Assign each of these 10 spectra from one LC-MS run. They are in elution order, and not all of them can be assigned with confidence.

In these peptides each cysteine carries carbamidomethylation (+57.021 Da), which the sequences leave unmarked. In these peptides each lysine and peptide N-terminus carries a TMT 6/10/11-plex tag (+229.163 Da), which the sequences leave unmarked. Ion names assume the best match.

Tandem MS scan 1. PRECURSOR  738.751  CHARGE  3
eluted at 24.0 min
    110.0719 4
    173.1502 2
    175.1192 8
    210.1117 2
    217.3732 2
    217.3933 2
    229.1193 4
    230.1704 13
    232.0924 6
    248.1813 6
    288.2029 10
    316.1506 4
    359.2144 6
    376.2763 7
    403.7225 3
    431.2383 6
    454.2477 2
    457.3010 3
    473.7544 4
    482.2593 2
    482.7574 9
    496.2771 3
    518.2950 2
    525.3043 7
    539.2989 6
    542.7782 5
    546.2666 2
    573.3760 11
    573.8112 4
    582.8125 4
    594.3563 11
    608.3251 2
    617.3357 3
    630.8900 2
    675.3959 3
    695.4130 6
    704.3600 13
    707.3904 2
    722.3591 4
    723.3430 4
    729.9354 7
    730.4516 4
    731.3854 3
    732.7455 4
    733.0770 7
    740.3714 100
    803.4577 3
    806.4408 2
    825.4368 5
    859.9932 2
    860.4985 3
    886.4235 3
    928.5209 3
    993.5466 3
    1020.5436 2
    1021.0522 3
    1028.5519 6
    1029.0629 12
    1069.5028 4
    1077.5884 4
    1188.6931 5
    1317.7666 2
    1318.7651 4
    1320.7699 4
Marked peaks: 376.28 y(1), 675.40 y(4), 573.38 y(6)(2+), 630.89 y(7)(2+), 695.41 y(8)(2+), 803.46 y(10)(2+), 859.99 y(11)(2+), 928.52 y(12)(2+), 359.21 b(1), 496.28 b(2), 825.44 b(5), 1069.50 b(7), 732.75 prec-H2O(3+), 733.08 prec-NH3(3+), 110.07 H immonium, 230.17 cleaved tag, 860.50 y(11)(2+) isotope
Putative peptide: EHLTDEDKLNNAK - high

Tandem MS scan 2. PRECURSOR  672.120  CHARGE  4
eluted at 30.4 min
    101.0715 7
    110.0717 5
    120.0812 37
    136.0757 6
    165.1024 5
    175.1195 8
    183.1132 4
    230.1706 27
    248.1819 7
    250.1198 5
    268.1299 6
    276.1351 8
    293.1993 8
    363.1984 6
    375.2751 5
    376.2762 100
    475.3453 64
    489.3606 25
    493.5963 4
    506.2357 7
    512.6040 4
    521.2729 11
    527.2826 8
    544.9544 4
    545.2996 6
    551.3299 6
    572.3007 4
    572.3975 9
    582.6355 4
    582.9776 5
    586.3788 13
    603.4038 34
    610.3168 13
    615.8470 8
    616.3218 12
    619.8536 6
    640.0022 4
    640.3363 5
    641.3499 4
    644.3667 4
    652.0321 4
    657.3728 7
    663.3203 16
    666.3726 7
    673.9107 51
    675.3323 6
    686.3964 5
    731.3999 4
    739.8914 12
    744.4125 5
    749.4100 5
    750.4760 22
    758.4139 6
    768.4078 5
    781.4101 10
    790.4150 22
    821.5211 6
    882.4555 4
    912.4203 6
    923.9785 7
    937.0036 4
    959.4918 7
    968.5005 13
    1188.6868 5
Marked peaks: 376.28 y(1), 475.35 y(2), 603.40 y(3), 750.48 y(4), 551.33 b(5)(2+), 615.85 b(6)(2+), 666.37 b(7)(2+), 739.89 b(8)(2+), 493.60 b(8)(3+), 790.42 b(9)(2+), 527.28 b(9)(3+), 882.46 b(11)(2+), 968.50 b(13)(2+), 586.38 y(3)-NH3, 657.37 b(7)-H2O(2+), 781.41 b(9)-H2O(2+), 923.98 b(12)-H2O(2+), 959.49 b(13)-H2O(2+), 276.14 internal FQ, 101.07 Q immonium, 110.07 H immonium, 120.08 F immonium, 136.08 Y immonium, 230.17 cleaved tag
Putative peptide: YVHKDETM(+15.99)TPSTAFQVK - high

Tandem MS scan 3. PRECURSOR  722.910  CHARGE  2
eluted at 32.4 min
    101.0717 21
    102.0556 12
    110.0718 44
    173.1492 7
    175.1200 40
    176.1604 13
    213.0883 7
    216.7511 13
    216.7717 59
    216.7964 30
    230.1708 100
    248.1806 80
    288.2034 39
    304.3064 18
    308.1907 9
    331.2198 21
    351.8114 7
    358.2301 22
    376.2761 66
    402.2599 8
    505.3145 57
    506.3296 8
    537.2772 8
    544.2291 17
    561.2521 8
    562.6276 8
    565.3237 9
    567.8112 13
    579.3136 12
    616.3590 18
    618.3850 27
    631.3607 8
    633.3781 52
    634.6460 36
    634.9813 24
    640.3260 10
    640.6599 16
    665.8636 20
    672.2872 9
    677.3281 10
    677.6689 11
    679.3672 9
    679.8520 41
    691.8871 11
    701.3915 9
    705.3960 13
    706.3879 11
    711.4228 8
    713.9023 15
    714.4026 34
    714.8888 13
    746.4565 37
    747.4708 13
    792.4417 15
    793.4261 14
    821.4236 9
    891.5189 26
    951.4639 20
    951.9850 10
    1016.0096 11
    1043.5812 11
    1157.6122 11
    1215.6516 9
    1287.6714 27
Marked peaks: 175.12 y(1), 288.20 y(2), 1043.58 y(8), 331.22 b(1), 402.26 b(2), 565.32 b(3), 679.37 b(4), 792.44 b(5), 891.52 b(6), 1157.61 b(8), 579.31 b(8)(2+), 537.28 y(4)-NH3, 713.90 prec-H2O(2+), 714.40 prec-NH3(2+), 102.06 E immonium, 110.07 H immonium, 230.17 cleaved tag
Putative peptide: TAYNLVHELR - high

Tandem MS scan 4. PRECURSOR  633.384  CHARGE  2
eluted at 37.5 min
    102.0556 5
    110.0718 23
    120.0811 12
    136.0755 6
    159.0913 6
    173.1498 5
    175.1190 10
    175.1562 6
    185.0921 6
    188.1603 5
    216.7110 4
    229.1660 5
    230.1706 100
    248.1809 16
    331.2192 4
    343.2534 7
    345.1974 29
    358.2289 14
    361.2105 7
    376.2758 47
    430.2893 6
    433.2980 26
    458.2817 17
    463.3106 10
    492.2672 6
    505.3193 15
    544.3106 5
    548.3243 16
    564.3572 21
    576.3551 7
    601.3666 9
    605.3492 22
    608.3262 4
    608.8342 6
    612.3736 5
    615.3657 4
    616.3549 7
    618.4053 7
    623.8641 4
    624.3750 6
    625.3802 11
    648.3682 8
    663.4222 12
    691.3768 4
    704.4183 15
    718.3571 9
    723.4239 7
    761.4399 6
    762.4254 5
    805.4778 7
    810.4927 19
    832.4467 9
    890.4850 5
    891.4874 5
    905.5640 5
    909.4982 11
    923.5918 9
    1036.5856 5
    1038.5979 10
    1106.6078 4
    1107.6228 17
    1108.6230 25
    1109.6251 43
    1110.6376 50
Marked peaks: 376.28 y(1), 505.32 y(2), 618.41 y(3), 905.56 y(6), 361.21 b(1), 648.37 b(4), 761.44 b(5), 890.49 b(6), 601.37 y(3)-NH3, 624.38 prec-H2O(2+), 102.06 E immonium, 230.17 cleaved tag, 891.49 b(6) isotope
Putative peptide: MSSLIEK - low or MSSILEK - low
Leucine and isoleucine cannot be told apart here.

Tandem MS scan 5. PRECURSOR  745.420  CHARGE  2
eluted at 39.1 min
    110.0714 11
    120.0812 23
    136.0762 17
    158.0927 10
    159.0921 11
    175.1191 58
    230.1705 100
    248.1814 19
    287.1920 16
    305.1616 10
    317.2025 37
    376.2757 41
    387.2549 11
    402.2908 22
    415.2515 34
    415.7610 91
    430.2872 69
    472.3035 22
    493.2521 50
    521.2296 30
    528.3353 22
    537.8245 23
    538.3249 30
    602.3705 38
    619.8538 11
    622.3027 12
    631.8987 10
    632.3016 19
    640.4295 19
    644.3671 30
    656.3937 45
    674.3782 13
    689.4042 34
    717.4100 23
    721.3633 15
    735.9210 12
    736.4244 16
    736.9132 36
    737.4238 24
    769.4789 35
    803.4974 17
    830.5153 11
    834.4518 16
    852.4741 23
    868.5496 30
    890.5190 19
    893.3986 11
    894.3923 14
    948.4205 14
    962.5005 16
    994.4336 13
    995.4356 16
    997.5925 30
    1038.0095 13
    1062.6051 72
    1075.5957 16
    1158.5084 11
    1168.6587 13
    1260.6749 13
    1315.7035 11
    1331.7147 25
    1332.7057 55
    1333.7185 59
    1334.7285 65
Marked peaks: 175.12 y(1), 493.25 y(4), 622.30 y(5), 721.36 y(6), 834.45 y(7), 962.50 y(8), 1075.60 y(9), 287.19 b(1), 415.25 b(2), 528.34 b(3), 656.39 b(4), 769.48 b(5), 868.55 b(6), 997.59 b(7), 1168.66 b(9), 158.09 y(1)-NH3, 305.16 y(2)-NH3, 387.25 a(2), 736.42 prec-H2O(2+), 736.91 prec-NH3(2+), 120.08 F immonium, 230.17 cleaved tag
Putative peptide: GQLQLVEGNFR - high

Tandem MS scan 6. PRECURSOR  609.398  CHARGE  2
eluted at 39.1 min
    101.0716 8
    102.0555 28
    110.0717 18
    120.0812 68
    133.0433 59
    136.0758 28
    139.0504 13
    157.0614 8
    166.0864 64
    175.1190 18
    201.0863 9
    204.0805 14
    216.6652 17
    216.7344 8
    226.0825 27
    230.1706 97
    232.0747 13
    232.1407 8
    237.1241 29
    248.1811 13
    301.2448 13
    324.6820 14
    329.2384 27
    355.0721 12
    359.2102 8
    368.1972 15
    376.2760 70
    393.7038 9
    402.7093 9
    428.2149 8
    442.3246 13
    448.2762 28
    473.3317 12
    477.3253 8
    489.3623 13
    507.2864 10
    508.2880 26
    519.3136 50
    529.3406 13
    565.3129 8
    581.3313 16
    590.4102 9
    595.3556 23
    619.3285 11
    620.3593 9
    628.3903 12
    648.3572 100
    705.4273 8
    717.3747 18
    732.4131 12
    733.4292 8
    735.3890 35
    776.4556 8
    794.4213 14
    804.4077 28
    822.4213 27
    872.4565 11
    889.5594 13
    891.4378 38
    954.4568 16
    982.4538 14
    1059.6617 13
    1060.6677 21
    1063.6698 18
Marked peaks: 376.28 y(1), 477.33 y(2), 590.41 y(3), 889.56 y(6), 329.24 b(1), 442.32 b(2), 628.39 b(4), 301.24 a(1), 230.17 cleaved tag
Putative peptide: VLADITK - fairly high

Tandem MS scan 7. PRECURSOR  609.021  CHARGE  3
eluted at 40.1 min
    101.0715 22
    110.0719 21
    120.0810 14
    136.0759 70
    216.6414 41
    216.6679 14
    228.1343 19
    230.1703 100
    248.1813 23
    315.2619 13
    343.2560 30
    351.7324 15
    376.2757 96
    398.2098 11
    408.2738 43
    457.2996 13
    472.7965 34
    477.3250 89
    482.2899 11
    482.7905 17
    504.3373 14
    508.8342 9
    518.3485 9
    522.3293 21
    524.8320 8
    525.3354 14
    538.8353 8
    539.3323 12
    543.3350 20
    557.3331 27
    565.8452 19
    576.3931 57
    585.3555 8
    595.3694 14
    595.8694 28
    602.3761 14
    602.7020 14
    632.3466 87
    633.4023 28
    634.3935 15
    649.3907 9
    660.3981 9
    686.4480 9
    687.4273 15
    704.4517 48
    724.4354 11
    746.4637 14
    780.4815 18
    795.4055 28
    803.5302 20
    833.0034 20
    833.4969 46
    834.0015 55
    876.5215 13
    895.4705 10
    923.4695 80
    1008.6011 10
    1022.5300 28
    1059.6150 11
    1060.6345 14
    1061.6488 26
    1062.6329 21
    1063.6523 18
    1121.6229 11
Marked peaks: 376.28 y(1), 477.33 y(2), 576.39 y(3), 704.45 y(4), 803.53 y(5), 343.26 b(1), 632.35 b(4), 795.41 b(5), 923.47 b(6), 1022.53 b(7), 1121.62 b(8), 686.45 y(4)-H2O, 687.43 y(4)-NH3, 315.26 a(1), 895.47 a(6), 228.13 internal QV, 101.07 Q immonium, 136.08 Y immonium, 230.17 cleaved tag
Putative peptide: LSSDYQVVQVTK - high

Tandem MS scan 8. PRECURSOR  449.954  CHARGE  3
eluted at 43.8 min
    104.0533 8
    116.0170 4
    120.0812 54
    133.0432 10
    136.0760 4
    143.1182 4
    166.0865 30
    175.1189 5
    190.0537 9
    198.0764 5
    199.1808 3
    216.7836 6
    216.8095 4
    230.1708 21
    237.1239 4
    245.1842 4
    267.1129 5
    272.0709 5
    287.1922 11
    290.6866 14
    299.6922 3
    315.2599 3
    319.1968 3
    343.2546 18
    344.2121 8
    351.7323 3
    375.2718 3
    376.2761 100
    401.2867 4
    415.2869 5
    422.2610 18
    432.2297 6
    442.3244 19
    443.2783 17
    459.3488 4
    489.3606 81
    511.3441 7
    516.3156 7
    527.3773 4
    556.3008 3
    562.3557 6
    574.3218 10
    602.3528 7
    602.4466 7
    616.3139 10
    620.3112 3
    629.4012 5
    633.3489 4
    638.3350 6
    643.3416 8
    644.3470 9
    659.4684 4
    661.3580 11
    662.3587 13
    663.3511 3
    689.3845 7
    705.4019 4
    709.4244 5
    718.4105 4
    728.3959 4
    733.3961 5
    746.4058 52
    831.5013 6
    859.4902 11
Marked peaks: 376.28 y(1), 489.36 y(2), 245.18 y(2)(2+), 602.45 y(3), 659.47 y(4), 343.25 b(1), 442.32 b(2), 602.35 b(3), 689.38 b(4), 746.41 b(5), 859.49 b(6), 728.40 b(5)-H2O, 315.26 a(1), 718.41 a(5), 831.50 a(6), 133.04 C(cam) immonium, 230.17 cleaved tag
Putative peptide: LVCSGLLK - high

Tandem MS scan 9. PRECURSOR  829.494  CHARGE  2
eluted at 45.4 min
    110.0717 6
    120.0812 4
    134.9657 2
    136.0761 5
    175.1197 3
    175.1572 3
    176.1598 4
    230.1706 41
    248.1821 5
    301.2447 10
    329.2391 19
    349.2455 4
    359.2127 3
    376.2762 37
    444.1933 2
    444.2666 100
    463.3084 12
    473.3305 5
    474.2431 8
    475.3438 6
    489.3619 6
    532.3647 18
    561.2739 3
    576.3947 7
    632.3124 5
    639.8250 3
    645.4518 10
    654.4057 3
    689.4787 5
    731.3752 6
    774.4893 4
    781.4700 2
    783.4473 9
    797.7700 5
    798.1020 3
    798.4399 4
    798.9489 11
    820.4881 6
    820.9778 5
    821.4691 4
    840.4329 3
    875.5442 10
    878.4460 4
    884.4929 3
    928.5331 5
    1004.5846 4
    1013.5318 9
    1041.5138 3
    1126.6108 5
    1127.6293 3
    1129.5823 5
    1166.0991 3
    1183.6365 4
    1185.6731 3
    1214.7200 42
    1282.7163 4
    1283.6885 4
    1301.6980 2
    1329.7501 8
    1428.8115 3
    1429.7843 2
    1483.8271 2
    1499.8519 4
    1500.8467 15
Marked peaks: 376.28 y(1), 475.34 y(2), 532.36 y(3), 645.45 y(4), 774.49 y(5), 875.54 y(6), 1004.58 y(7), 1214.72 y(9), 1329.75 y(10), 329.24 b(1), 444.27 b(2), 654.41 b(4), 783.45 b(5), 884.49 b(6), 1013.53 b(7), 1126.61 b(8), 1183.64 b(9), 1282.72 b(10), 301.24 a(1), 820.49 prec-H2O(2+), 820.98 prec-NH3(2+), 230.17 cleaved tag
Putative peptide: VDPLETEIGVK - high

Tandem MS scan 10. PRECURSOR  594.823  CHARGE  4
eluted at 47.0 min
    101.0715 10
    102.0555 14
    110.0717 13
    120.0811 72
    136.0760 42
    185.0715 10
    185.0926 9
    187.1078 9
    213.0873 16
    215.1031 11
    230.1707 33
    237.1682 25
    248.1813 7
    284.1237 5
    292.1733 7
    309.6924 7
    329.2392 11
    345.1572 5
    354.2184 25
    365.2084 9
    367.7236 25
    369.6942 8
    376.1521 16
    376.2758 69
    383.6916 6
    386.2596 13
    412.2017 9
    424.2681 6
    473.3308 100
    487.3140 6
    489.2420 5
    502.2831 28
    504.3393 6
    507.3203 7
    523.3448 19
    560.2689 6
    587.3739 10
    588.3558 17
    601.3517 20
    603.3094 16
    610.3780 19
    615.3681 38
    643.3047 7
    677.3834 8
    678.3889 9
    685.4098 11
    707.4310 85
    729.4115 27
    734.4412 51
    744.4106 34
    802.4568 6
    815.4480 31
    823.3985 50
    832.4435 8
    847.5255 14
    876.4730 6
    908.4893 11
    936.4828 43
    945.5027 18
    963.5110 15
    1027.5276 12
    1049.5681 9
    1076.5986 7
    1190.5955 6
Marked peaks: 376.28 y(1), 473.33 y(2), 237.17 y(2)(2+), 588.36 y(3), 802.46 y(5), 502.28 b(3), 615.37 b(4), 744.41 b(5), 815.45 b(6), 1027.53 b(8), 1190.60 b(9), 587.37 a(4), 284.12 internal APD, 376.15 internal PDY, 560.27 internal PDYLA, 102.06 E immonium, 136.08 Y immonium, 230.17 cleaved tag
Putative peptide: NTGIEAPDYLATVDVDPK - high

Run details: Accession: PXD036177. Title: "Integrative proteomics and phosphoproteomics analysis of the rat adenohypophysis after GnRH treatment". The specimen is from Rattus norvegicus. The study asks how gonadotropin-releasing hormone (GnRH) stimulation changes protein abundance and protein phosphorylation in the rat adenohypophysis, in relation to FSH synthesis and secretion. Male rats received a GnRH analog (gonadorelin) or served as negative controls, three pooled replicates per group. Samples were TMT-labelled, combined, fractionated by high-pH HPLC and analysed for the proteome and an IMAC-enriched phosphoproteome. Conditions of this sample: material: adenohypophysis; multiplexed conditions: negative control and GnRH (gonadorelin) treated. The digestion used trypsin. Fragment spectra were generated by HCD and measured on Q Exactive HF.